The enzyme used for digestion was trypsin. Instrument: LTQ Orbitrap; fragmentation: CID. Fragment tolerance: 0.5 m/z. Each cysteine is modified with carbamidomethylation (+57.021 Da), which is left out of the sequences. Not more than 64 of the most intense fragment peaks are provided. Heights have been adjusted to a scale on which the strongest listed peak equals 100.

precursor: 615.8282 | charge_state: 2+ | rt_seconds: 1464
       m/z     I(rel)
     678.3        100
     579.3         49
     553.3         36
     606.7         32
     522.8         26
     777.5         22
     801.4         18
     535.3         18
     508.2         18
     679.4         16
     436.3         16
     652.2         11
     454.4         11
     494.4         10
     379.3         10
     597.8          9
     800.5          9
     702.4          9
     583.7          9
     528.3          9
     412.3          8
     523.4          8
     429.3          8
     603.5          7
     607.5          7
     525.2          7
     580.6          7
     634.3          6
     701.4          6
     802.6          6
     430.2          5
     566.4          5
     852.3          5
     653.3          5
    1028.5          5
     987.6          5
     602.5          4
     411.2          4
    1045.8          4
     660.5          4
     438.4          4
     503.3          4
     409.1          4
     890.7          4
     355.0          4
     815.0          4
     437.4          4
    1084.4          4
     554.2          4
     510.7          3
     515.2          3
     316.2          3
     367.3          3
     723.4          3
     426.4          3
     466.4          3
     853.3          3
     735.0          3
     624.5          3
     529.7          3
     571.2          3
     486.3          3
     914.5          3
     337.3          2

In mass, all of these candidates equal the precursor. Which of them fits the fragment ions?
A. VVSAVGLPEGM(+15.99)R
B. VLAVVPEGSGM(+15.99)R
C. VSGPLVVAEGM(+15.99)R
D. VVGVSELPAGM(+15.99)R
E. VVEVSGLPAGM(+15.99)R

C - VSGPLVVAEGM(+15.99)R.

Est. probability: 0.99
Annotation: y3 at 379.3, y4 at 508.2, y5 at 579.3, y6 at 678.3, y7 at 777.5, y9 at 987.6, y9(2+) at 494.4, y10(2+) at 522.8, b5 at 454.4, b6 at 553.3, b7 at 652.2, b8 at 723.4, y6-18 at 660.5, b5-18 at 436.3, b6-18 at 535.3, a5 at 426.4, precursor-18(2+) at 606.7, b5-18 M+1 at 437.4, b6 M+1 at 554.2, b7 M+1 at 653.3, y6 M+1 at 679.4